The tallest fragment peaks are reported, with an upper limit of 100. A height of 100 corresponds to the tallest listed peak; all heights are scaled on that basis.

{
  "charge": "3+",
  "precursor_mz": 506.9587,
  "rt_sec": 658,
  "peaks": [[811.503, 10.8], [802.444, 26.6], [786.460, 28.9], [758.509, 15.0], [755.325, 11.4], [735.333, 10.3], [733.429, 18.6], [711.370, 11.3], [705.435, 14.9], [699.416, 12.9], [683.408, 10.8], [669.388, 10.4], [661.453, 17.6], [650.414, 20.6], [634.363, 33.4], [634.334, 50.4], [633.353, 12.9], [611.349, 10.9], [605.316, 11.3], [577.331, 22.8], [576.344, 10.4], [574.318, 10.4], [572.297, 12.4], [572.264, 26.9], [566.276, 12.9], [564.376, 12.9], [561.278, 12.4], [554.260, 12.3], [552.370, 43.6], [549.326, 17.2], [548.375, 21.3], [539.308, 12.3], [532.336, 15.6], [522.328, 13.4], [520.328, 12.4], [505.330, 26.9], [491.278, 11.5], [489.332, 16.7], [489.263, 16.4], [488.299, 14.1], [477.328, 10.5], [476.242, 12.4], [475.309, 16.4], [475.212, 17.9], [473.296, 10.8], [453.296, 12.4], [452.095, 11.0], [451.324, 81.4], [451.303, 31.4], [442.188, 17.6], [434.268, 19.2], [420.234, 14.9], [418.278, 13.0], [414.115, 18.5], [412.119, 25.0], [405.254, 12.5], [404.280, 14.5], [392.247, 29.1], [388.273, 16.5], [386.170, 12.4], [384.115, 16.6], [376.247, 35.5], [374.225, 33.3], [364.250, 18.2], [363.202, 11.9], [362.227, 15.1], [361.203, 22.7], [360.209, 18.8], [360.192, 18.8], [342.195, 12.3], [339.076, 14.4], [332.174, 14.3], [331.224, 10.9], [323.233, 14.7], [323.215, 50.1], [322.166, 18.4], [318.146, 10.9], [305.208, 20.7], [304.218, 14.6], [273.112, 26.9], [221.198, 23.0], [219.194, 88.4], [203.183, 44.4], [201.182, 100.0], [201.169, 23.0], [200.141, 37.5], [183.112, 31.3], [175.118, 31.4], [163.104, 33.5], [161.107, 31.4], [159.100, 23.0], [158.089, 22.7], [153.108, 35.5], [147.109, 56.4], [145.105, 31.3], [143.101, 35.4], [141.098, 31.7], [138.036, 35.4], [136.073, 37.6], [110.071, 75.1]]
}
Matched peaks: 451.324: y_1 +K[+304.2054] | 552.370: y_2 +T | 786.460: y_4 +SF | 392.247: b_1 +[+304.2054]-S | 577.331: b_3 +NA | 634.334: b_4 +G | 733.429: b_5 +V | 434.268: y_5-H2O^2 | 489.263: b_2-NH3 | 802.444: b_6-H2O | 364.250: a_1 | 549.326: a_3
Peptide matches:
1. [+304.2054]-SNAGVSFTK[+304.2054] (0.95)
Modified residues: an iTRAQ 8-plex tag on the N-terminus and an iTRAQ 8-plex tag on K9
Chemical formula: C53[13C]14H111N17[15N]2O20
Calculated monoisotopic mass: 1517.8663 Da
Precursor error: -7.9 ppm

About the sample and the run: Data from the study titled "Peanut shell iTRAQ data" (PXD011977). Organism: Arachis hypogaea. Sample conditions: run type: fraction series; material: shell; extract: high-pH reversed-phase peptide fraction; itraq channels: mixed treatment conditions. Enzyme used for proteolysis: trypsin. Which instrument? TripleTOF 5600.